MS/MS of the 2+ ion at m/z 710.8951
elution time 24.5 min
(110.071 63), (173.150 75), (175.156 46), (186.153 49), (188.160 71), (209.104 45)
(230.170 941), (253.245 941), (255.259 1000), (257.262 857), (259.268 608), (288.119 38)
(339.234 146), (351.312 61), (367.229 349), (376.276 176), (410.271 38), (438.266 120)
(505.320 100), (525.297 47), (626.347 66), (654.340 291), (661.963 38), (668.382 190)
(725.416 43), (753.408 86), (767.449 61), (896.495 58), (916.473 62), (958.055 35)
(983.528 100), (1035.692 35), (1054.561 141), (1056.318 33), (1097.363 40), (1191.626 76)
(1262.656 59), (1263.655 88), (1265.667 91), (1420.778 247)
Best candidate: (tmt)-HASEVYEK(tmt) (99%)
PTMs: a TMT 6/10/11-plex tag on the N-terminus and a TMT 6/10/11-plex tag on K8
Chemical formula: C58[13C]8H103N13[15N]2O19
Precursor mass error: -0.5 ppm
Bond coverage: 7 of 7
Stretches of unproven order: none
Peak assignments:
376.276,y1
505.320,y2
668.382,y3
767.449,y4
896.495,y5
983.528,y6
1054.561,y7
367.229,b1
438.266,b2
525.297,b3
654.340,b4
753.408,b5
916.473,b6
339.234,a1
410.271,a2
626.347,a4
725.416,a5
1420.778,parent
288.119,int(ASE)
110.071,imm. H
230.170,cleaved tag

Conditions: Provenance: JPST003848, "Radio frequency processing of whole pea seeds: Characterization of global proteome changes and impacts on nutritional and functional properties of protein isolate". Derived from Lathyrus oleraceus subsp. oleraceus. The sample: material: seed protein isolate. Digest: trypsin. MS instrument: Q Exactive.